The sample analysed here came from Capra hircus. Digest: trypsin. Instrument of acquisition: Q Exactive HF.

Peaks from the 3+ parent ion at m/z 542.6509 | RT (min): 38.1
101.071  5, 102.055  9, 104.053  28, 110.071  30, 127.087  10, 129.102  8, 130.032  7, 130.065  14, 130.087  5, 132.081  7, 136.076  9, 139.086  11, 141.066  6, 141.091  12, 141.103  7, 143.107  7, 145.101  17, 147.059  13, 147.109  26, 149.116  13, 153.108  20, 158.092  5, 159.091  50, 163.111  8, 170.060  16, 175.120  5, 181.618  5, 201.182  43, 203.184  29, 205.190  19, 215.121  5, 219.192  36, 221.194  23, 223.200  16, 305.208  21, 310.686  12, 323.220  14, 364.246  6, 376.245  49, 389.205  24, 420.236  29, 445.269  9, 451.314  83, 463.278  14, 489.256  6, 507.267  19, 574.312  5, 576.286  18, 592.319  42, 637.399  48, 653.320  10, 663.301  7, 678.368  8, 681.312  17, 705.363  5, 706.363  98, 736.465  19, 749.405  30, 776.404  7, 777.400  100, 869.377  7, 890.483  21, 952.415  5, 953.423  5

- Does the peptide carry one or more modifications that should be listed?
  Yes, it carries an iTRAQ 8-plex tag on the N-terminus and an iTRAQ 8-plex tag on K9.

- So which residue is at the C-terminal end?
  Lysine [K].

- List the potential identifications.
  1. (itraq8)-ASENAIVWK(itraq8), 0.99

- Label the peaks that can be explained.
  {"b5": 777.400, "b4": 706.363, "y1": 451.314, "immonium W": 159.091, "b1": 376.245, "y2": 637.399, "b3": 592.319, "a5": 749.405, "b6": 890.483, "whole tag": 305.208, "y3": 736.465, "b2": 463.278, "y2-NH3++": 310.686, "immonium E": 102.055, "b2-H2O": 445.269, "a4": 678.368, "b3-H2O": 574.312}

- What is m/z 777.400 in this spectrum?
  At m/z 777.400 the ion is b5, which denotes the first 5 residues (ASENA), charge 1+.

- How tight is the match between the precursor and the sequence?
  A theoretical m/z of 542.6539 puts the error at -5.5 ppm.

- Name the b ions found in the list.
  b1, b2, b3, b4, b5 and b6.

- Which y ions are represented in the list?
  y1, y2 and y3.